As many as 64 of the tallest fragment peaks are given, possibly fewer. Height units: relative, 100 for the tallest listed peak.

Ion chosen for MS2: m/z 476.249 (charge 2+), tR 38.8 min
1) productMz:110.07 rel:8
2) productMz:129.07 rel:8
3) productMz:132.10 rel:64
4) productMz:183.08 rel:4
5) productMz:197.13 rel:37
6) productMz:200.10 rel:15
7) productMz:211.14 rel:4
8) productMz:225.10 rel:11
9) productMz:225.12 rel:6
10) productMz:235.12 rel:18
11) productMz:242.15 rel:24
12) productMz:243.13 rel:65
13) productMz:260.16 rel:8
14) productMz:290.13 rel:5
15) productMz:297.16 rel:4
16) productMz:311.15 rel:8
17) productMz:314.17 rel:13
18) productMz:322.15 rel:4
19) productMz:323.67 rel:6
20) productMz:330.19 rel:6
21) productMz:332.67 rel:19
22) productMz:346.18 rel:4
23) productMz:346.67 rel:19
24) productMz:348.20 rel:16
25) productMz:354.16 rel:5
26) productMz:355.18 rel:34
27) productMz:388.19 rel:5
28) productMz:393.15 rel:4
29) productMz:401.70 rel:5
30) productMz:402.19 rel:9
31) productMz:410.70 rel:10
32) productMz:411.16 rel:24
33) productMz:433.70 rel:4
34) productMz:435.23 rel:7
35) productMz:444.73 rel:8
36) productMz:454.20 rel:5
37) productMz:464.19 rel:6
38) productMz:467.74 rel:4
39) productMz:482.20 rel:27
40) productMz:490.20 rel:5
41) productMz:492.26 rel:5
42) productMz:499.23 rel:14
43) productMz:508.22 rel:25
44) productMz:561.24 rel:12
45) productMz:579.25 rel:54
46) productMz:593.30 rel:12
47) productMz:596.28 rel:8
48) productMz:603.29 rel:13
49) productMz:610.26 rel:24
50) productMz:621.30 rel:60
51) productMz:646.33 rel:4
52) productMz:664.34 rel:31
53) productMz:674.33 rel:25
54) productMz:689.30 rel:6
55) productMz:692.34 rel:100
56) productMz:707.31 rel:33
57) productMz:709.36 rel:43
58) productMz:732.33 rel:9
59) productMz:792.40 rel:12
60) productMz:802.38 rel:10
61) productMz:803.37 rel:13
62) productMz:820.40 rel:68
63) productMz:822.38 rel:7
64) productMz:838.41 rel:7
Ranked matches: {"LPHSGEAQL": 0.99}
PTMs: none | Calculated mass: 950.4821 Da | Bonds covered: 8 of 8 | Source protein: Phosphofurin acidic cluster sorting protein 1 (PACS1, Q6VY07) | Position in protein: 861-869 | Taxon: Homo sapiens | Observed mass: 950.483 Da | Order not fixed by the main ion series: none
Marked peaks: {"110.07": "imm. H", "132.10": "y1", "200.10": "int AQ", "211.14": "b2", "225.10": "int HS", "235.12": "int PH", "242.15": "y2-H2O", "243.13": "y2-NH3", "260.16": "y2", "311.15": "b6++", "314.17": "y3-NH3", "322.15": "int PHS", "330.19": "b3-H2O", "346.67": "b7++", "348.20": "b3", "401.70": "b8-H2O++", "402.19": "b8-NH3++", "410.70": "b8++", "411.16": "int HSGE", "435.23": "b4", "467.74": "precursor-NH3++", "492.26": "b5", "508.22": "int PHSGE", "579.25": "int PHSGEA", "593.30": "a6", "603.29": "b6-H2O", "621.30": "b6", "664.34": "a7", "674.33": "b7-H2O", "692.34": "b7", "792.40": "a8", "802.38": "b8-H2O", "803.37": "b8-NH3", "820.40": "b8", "838.41": "y8"}

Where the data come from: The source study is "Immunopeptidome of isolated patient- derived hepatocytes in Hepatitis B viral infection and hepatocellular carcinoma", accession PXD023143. Species of origin: Homo sapiens. Sample conditions: extract: HLA-I bound peptides (immunoprecipitation). Digestion: none; peptides measured without protease treatment. Mass spectrometer Orbitrap Fusion Lumos, fragmentation HCD.